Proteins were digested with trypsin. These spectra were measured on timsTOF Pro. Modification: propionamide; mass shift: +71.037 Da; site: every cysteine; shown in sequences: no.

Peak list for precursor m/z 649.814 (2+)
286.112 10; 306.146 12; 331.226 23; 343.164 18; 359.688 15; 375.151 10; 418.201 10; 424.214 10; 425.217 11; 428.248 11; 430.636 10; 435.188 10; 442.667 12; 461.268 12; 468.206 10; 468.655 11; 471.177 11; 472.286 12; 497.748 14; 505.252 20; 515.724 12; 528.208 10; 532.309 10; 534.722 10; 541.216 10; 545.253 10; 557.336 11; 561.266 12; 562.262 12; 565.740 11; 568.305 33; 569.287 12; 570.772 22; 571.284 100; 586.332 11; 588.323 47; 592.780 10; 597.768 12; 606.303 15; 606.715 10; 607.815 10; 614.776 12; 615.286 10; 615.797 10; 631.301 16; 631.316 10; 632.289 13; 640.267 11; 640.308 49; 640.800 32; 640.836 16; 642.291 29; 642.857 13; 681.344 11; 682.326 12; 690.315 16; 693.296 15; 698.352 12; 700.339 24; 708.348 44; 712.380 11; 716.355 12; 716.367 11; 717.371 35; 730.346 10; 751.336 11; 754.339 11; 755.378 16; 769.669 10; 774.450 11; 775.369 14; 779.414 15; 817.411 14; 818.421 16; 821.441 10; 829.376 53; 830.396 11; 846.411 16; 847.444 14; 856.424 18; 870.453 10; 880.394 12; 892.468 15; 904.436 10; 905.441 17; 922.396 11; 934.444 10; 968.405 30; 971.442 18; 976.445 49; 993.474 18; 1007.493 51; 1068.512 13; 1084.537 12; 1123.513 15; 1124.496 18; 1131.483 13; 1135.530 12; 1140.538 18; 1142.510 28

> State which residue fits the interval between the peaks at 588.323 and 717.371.
Gap 129.048: glutamate (E), residue mass 129.043.

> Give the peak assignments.
306.146: b3; 331.226: y2; 562.262: y8-NH3^2; 570.772: y8^2; 571.284: y4-NH3; 588.323: y4; 606.303: y9^2; 640.800: p-H2O^2; 693.296: b6-H2O; 700.339: y5-NH3; 717.371: y5; 829.376: y6-NH3; 846.411: y6; 968.405: b8; 976.445: y7-NH3; 993.474: y7; 1123.513: y8-NH3; 1124.496: b9; 1140.538: y8

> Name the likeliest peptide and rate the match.
SAFFEEQERR (confidence 99%)

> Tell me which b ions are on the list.
b3, b8 and b9.

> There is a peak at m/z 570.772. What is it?
At m/z 570.772: y8^2, corresponding to the last 8 residues (FFEEQERR), charge 2+.

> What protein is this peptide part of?
Stonin-2 (STON2, Q8WXE9), residues 332 to 341.